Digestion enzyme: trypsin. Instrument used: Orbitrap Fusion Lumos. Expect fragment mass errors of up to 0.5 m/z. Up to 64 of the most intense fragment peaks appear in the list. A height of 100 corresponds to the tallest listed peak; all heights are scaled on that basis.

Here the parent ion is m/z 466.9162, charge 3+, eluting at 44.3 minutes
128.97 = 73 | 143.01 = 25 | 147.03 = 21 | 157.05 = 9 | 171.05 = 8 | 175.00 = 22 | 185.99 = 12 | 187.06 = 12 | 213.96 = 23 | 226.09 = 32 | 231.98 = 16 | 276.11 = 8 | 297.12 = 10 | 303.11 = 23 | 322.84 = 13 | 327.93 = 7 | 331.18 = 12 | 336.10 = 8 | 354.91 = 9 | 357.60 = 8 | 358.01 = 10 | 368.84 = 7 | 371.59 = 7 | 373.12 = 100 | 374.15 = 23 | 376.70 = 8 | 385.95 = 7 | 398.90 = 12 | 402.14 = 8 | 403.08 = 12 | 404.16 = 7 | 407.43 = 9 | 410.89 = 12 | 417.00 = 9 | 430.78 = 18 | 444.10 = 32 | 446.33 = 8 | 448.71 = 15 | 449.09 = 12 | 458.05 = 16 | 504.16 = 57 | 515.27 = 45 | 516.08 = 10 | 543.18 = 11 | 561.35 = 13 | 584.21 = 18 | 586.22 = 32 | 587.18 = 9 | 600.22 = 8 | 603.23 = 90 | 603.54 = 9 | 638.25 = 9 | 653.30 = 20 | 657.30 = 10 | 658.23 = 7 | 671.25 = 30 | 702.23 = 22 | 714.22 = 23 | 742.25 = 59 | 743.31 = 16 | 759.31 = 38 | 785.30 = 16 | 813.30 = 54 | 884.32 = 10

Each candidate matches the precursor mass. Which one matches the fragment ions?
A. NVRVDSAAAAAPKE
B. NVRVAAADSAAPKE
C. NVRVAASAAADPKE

The answer is A, NVRVDSAAAAAPKE.

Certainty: 0.99
Fragment ions:
y3 373.12
b7 742.25
b8 813.30
y5 or y11 2+ 515.27
y4 444.10
y6 586.22
b6 671.25
b2 213.96
y3 isotope 374.15
b5 584.21
b7 isotope 743.31
y3 2+ 187.06
a2 or b3 2+ 185.99
y7 657.30
b9 884.32
y6 isotope 587.18
y2 276.11
b6 2+ 336.10
b7 2+ 371.59